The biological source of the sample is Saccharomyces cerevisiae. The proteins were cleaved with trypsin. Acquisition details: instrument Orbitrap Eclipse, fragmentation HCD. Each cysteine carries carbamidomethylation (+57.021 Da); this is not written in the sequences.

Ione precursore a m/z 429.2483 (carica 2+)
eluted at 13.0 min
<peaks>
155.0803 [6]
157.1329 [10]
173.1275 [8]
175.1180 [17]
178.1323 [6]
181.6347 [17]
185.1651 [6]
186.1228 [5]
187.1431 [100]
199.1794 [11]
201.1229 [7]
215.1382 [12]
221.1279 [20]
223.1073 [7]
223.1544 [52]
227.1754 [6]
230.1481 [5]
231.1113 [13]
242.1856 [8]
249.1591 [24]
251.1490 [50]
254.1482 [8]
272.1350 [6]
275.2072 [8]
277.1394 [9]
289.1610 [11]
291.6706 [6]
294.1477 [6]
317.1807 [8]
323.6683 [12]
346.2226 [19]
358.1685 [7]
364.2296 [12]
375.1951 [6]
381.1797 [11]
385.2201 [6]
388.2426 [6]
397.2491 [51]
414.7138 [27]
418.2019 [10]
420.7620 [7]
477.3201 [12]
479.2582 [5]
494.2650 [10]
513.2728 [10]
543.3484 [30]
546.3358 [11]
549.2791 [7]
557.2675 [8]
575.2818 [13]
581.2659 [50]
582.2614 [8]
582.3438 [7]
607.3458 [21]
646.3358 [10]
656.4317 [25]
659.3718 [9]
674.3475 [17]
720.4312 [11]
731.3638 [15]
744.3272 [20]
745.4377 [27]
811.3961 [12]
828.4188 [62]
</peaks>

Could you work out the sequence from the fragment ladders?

The precursor sits at m/z 429.2483 with charge 2+, so the neutral mass is 856.482 Da.

From the C-terminus, the y series, with water plus one proton (19.018) as its origin:
y2 294.1477: +275.1299 = maybe F + Q, or K + M(+15.99); order not shown
y3 381.1797: +87.0320 = S
y4 494.2650: +113.0853 = L/I
y5 607.3458: +113.0808 = L/I
y6 720.4312: +113.0854 = L/I
What is left from the last y ion to MH+: 137.06 = H

The b ladder begins at 1.007 (a proton) and is read from the N-terminus:
b2 251.1490: +250.1417 = maybe H + L/I; order not shown
b3 364.2296: +113.0806 = L/I
b4 477.3201: +113.0905 = L/I
Taking water and the last b ion from MH+ leaves 362.16 = a gap (residues unknown)

The steps fix HLLLS[gap 275.1299], where a mass stands for residues that they leave open. Leu and Ile weigh the same, so both are written L.

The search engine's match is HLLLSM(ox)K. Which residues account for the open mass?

275.1299 = M(ox)K (calculated 275.130)
Peptide mass: 856.484 Da (calculated).

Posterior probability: 99%
Annotation: {"y2": 294.1477, "y3": 381.1797, "y4": 494.2650, "y5": 607.3458, "y6": 720.4312, "b2": 251.1490, "b3": 364.2296, "b4": 477.3201, "y2-64": 230.1481, "y3-64": 317.1807, "y5-64": 543.3484, "y6-64": 656.4317, "b3-18": 346.2226, "b5-18": 546.3358, "a2": 223.1544, "prec-64^2": 397.2491}
Apparently also in the isolation window: TILKPGVEANNK (3+, m/z 428.58): b2 215.1382, y3 375.1951, y5 575.2818, y6 674.3475, y7 731.3638, y8 828.4188